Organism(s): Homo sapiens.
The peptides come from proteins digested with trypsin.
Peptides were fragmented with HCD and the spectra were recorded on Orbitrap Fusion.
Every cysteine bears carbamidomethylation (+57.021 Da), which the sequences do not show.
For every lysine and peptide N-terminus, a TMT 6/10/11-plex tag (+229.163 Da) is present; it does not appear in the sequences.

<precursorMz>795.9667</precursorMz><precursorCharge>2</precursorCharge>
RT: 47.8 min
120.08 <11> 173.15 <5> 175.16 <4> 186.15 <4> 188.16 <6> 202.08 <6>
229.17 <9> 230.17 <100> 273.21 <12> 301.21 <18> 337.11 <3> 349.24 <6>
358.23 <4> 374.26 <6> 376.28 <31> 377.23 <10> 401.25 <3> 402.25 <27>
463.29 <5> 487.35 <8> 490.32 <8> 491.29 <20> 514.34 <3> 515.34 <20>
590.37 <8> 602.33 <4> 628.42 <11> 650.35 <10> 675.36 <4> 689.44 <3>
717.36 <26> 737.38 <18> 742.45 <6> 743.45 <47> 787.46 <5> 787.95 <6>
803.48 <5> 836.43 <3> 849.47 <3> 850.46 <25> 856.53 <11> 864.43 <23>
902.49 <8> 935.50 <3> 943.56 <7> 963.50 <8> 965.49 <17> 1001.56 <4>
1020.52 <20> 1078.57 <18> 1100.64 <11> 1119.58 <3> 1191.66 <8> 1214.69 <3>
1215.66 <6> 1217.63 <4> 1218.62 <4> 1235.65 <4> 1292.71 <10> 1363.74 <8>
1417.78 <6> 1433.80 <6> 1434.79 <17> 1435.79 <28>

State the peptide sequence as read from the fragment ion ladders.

The precursor ion at m/z 795.9667 carries charge 2+, so its neutral mass is 1589.919 Da.

y fragments, read from the C-terminus, starting with one water and one proton (19.018):
y1 376.28: +357.26 = K(+229.16)
y3 590.37: +214.09 = a gap that fits D + V (order open)
y4 689.44: +99.07 = V
y5 803.48: +114.04 = N
y ion 1214.69: +411.21 = a gap (residues unknown)
Final y -> MH+: 376.24 = F with the terminal +229.16

b series read N-terminus first; origin at a proton (1.007):
b1 377.23: +376.22 = F with the terminal +229.16
b2 491.29: +114.06 = N
b4 675.36: +184.07 = a gap that fits P + S (order open)
b6 902.49: +227.13 = a gap that fits A + R, or L/I + N, or Q + V (order open)
b7 1001.56: +99.07 = V
b8 1100.64: +99.08 = V
b9 1215.66: +115.02 = D
Step from the last b ion to MH+ less water: 357.26 = K(+229.16)

From b 675.36, y 803.48 and the neutral mass: 113.09 = L/I

Reading, N- to C-terminus: FN[gap 184.07]LNVVDK (unresolved stretches are given as masses). L stands for leucine or isoleucine, which have the same mass.

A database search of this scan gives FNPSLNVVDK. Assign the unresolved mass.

- PS: calculated 184.085, observed 184.07
Whole peptide: calculated 1589.918 Da, measured 1589.919.

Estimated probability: 0.99
Assigned peaks:
120.08	immonium F
230.17	intact tag
349.24	a1
376.28	y1
377.23	b1
463.29	a2
491.29	b2
590.37	y3
675.36	b4
689.44	y4
787.46	p-NH3²⁺
803.48	y5
902.49	b6
1001.56	b7
1100.64	b8
1214.69	y9
1215.66	b9